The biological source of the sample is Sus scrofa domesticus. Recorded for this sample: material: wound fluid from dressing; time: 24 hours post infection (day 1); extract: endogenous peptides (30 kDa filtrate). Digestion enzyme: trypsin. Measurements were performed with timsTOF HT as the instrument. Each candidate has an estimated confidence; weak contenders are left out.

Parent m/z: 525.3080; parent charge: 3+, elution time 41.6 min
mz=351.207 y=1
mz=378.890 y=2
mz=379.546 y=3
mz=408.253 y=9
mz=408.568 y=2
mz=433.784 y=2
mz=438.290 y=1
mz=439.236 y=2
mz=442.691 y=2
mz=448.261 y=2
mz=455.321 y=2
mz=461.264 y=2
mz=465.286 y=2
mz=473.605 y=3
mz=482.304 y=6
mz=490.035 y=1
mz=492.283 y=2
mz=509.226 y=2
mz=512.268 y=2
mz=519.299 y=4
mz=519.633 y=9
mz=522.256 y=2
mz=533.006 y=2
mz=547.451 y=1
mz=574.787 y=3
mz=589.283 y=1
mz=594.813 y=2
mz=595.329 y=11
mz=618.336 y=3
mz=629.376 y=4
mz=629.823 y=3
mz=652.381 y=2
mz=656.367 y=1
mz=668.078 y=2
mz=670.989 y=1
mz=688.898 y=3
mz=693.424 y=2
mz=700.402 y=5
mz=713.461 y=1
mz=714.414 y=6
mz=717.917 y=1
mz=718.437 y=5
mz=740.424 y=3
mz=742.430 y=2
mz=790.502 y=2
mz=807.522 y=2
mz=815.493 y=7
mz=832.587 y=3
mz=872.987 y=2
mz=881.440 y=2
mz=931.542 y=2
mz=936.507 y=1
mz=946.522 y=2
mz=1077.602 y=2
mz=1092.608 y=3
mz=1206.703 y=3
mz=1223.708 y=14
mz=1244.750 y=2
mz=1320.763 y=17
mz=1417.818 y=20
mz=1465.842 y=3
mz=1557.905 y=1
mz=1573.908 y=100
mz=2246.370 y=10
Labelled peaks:
482.304 → y4
1223.708 → y10
1320.763 → y11 +P
1417.818 → y12 +P
351.207 → b3 +RPP
448.261 → b4 +P
595.329 → b5 +F
936.507 → b8 +FPP
1092.608 → b9 +R
700.402 → b12^2 +LPP
465.286 → y4-NH3
718.437 → y6-NH3
815.493 → y7-NH3
408.253 → y7-NH3^2
652.381 → y11-NH3^2
519.299 → precursor-H2O^3
519.633 → precursor-NH3^3
1573.908 → precursor
439.236 → PPPF internal
Likeliest peptide: RPPPFFPPRLPPR
Confidence: confident, 99%
Not ruled out: none
Calculated mass: 1572.9041 Da
Mass error: -1.2 ppm
Explained intensity: 67%
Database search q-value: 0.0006
Neutral mass: 1572.902 Da
Specificity: one end was not made by the enzyme
Residues whose order the peaks leave open: F6-P8, L10-P12